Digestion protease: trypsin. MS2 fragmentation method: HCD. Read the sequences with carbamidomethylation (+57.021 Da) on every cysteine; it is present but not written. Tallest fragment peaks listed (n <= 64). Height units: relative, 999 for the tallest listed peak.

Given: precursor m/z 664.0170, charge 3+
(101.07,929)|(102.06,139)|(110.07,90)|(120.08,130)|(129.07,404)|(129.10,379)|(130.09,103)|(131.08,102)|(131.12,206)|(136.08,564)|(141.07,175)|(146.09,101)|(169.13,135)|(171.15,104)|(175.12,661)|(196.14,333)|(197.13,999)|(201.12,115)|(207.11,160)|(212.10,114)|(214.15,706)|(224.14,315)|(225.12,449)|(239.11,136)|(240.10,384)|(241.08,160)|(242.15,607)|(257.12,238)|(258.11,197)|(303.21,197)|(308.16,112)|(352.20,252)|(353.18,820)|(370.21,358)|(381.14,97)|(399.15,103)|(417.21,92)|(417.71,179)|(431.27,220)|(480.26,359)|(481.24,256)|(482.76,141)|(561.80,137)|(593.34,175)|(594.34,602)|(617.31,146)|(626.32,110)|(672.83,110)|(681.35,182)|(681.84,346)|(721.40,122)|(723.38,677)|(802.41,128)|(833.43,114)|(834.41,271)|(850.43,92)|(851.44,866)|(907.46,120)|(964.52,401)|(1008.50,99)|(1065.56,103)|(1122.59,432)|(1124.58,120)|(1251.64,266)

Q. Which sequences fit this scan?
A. QLQQLQEGTLQEYQKR
How sure: 99%
Runners-up: none

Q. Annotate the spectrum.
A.
y1	175.12
y2	303.21
y3	431.27
y4	594.34
y5	723.38
y6	851.44
y7	964.52
y7(2+)	482.76
y8	1065.56
y9	1122.59
y9(2+)	561.80
y10	1251.64
y10(2+)	626.32
b2	242.15
b3	370.21
y6-H2O	833.43
y6-NH3	834.41
y6-H2O(2+)	417.21
y6-NH3(2+)	417.71
y10-H2O(2+)	617.31
y11-H2O(2+)	681.35
y11-NH3(2+)	681.84
y13-NH3(2+)	802.41
b2-H2O	224.14
b2-NH3	225.12
b3-H2O	352.20
b3-NH3	353.18
b4-H2O	480.26
b4-NH3	481.24
b5-H2O	593.34
b6-H2O	721.40
b8-H2O	907.46
b9-H2O	1008.50
a1	101.07
a2	214.15
int QE-H2O	240.10
int QQ	257.12
int QE	258.11
imm(E)	102.06
imm(Y)	136.08

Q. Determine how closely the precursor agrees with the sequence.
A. theoretical_mz=664.0166; error=+0.6 ppm.

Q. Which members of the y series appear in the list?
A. y1, y2, y3, y4, y5, y6, y7, y8, y9 and y10.

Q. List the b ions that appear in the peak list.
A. b2 and b3.

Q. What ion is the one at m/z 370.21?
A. It is b3 at m/z 370.21: the first 3 residues (QLQ), charge 1+.